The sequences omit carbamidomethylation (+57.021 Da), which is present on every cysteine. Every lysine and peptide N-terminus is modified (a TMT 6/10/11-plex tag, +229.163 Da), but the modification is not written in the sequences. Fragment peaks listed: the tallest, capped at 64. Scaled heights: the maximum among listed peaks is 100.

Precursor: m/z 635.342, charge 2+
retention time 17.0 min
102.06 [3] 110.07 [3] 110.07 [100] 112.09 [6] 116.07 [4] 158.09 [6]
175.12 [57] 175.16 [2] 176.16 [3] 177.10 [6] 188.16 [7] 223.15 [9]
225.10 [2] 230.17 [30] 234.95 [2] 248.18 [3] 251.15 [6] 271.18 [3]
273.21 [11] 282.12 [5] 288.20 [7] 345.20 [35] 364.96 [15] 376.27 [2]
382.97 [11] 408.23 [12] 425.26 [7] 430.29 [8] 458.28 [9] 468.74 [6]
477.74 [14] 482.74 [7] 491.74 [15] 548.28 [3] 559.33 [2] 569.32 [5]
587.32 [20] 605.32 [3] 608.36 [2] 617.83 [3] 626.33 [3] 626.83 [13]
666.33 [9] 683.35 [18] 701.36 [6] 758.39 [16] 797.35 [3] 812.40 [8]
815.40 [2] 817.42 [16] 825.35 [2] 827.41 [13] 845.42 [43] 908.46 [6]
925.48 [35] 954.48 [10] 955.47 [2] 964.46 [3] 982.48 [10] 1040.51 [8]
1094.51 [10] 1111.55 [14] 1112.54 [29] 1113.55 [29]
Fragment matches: immonium E (102.06), immonium H (110.07), immonium R-17 (112.09), y1-17 (158.09), y1 (175.12), int. HI-28 (223.15), int. SH (225.10), cleaved tag (230.17), int. HI (251.15), y2-17 (271.18), int. GSH (282.12), y2 (288.20), b1 (345.20), y3-17 (408.23), y3 (425.26), a2 (430.29), b2 (458.28), b7-18^2+ (482.74), b7^2+ (491.74), b8^2+ (548.28), a3 (559.33), y5 (569.32), b3 (587.32), precursor-18^2+ (626.33), precursor-17^2+ (626.83), y6-17 (666.33), y6 (683.35), b4 (701.36), b5 (758.39), y7 (812.40), a6 (817.42), b6-18 (827.41), b6 (845.42), y8-17 (908.46), y8 (925.48), a7 (954.48), b7-18 (964.46), b7 (982.48)
Rank 1: DLENGSHIR
Estimated probability: 99%
Modified residues: only the fixed ones
Elemental formula: C50[13C]4H89N16[15N]O18
Calculated mass: 1268.6676 Da
Cleavages seen: 8 of 8
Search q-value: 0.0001
Source protein: DNA replication licensing factor MCM3 (MCM3, P25205)
Protein positions: 328-336
Observed mass: 1268.669 Da
Order not fixed by the main ion series: none

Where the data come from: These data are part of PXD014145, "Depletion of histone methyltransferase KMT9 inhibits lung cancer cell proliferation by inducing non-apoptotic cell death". Sample origin: Homo sapiens. Experimental condition: strain: A549; material: cells; time: 3 days after transfection; medium: DMEM with 10% fetal calf serum; mixed conditions: siControl and siKMT9alpha knock-down, 4 replicates each. Protease: trypsin. Which instrument and fragmentation? Q Exactive and HCD.